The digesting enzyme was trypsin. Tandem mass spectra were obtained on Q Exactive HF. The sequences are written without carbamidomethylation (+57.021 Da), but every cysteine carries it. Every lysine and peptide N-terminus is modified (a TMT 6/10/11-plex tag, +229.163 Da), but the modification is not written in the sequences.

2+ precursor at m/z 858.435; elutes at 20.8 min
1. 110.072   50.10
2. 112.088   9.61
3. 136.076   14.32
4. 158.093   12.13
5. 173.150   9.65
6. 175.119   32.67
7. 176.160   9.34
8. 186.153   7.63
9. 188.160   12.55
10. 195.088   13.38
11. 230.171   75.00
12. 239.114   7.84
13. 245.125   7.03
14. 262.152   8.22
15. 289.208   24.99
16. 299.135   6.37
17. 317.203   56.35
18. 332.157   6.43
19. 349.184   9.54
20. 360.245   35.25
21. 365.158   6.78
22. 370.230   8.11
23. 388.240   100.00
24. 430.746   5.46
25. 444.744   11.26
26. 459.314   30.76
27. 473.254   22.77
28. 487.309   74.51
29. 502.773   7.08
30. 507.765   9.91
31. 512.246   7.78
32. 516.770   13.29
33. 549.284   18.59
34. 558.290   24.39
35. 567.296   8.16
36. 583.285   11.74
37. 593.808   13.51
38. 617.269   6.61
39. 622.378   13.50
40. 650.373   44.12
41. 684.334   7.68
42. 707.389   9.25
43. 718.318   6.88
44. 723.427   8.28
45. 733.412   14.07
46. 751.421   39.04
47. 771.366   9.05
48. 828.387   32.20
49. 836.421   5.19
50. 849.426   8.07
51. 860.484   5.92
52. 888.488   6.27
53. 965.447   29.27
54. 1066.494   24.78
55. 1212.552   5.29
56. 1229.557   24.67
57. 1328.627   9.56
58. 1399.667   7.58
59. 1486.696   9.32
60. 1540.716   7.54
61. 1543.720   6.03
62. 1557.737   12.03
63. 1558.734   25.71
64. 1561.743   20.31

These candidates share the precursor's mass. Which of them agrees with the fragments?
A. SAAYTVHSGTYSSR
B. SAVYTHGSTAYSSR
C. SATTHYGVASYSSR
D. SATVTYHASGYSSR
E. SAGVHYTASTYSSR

B.

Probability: 99%
Matched peaks:
- 110.07: imm. H
- 112.09: imm. R-NH3
- 136.08: imm. Y
- 158.09: y1-NH3+
- 175.12: y1+
- 195.09: int(HG)
- 230.17: tag ion
- 239.11: int(TH)
- 245.13: y2-NH3+
- 262.15: y2+
- 289.21: a1+
- 317.20: b1+
- 332.16: y3-NH3+
- 349.18: y3+
- 360.25: a2+
- 370.23: b2-H2O+
- 388.24: b2+
- 459.31: a3+
- 473.25: b7++
- 487.31: b3+
- 507.77: b8-H2O++
- 512.25: y4+
- 516.77: b8++
- 558.29: b9-H2O++
- 567.30: b9++
- 583.29: y5+
- 593.81: b10-H2O++
- 622.38: a4+
- 650.37: b4+
- 684.33: y6+
- 723.43: a5+
- 733.41: b5-H2O+
- 751.42: b5+
- 771.37: y7+
- 828.39: y8+
- 849.43: prec-H2O++
- 860.48: a6+
- 888.49: b6+
- 965.45: y9+
- 1066.49: y10+
- 1229.56: y11+
- 1328.63: y12+
- 1399.67: y13+